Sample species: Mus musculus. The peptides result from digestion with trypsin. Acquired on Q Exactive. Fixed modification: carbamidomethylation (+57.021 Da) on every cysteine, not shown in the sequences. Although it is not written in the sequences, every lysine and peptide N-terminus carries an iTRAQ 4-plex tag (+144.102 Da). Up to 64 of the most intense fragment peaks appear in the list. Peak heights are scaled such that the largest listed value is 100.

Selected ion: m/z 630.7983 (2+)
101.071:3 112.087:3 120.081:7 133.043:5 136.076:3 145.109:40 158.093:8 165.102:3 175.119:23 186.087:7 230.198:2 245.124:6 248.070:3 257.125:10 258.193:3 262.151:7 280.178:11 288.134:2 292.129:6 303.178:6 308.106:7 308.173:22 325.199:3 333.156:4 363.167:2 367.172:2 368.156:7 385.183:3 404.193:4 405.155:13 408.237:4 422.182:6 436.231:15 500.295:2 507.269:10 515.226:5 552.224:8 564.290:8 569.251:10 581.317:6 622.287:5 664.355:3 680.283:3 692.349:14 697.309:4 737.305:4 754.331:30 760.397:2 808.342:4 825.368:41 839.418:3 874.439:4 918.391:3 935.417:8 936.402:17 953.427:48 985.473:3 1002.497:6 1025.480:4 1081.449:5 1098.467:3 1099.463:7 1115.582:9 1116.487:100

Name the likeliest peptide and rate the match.
YQAGQFCSR
Est. probability: 99%

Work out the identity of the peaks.
mz,ion
953.427,y8
825.368,y7
145.109,tag ion
754.331,y6
175.119,y1
308.173,b1
936.402,y8-NH3
436.231,b2
692.349,b5
405.155,y3-NH3
280.178,a1
257.125,QAG internal
507.269,b3
569.251,y4
935.417,y8-H2O
564.290,b4
552.224,y4-NH3
158.093,y1-NH3
262.151,y2
120.081,imm F
308.106,FC internal
186.087,GQ internal
245.124,y2-NH3
422.182,y3
133.043,imm C(cam)
622.287,prec-NH3++
697.309,y5
737.305,y6-NH3
408.237,a2
808.342,y7-NH3
333.156,GQF internal
404.193,AGQF internal
136.076,imm Y
839.418,b6
664.355,a5
112.087,imm R-NH3
101.071,imm Q
248.070,CS internal
680.283,y5-NH3
385.183,QAGQ internal

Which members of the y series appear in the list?
y1, y2, y3, y4, y5, y6, y7 and y8.

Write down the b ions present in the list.
b1, b2, b3, b4, b5 and b6.